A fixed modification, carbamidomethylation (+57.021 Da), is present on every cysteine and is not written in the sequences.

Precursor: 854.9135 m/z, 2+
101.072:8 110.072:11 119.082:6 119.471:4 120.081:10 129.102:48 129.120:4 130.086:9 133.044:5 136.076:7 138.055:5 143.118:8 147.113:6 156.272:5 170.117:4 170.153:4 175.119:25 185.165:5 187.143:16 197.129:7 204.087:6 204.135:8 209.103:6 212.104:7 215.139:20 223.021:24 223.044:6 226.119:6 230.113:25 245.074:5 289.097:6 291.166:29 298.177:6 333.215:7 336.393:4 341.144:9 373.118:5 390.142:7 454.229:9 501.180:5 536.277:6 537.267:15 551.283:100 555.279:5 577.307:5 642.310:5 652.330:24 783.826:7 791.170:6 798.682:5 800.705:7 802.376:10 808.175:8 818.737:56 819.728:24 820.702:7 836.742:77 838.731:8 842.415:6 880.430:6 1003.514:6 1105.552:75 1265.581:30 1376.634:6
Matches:
- LTTQCPQDLTPYSGK (confident)
Chemical formula: C73H117N19O26S | Calculated monoisotopic mass: 1707.8138 Da | Mass error: -0.8 ppm | Species: Homo sapiens
What each peak is:
y_5+ 551.283
y_10+ 1105.552
y_1-H2O+ 129.102
y_11+ 1265.581
y_3+ 291.166
y_6+ 652.330
b_2+ 215.139
a_2+ 187.143
int PQD 341.144
y_1-NH3+ 130.086
y_4+ 454.229
y_2+ 204.135
Imm-Q 101.072
Imm-Y 136.076
b_2-H2O+ 197.129
int TQC 390.142
b_3-H2O+ 298.177
y_1+ 147.113
int PQDLT 555.279
Imm-C(cam) 133.044

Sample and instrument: The sample was sourced from Homo sapiens. Experimental condition: material: liver tissue; method: LC-MS/MS, Q Exactive HF. The experiment used HCD for fragmentation.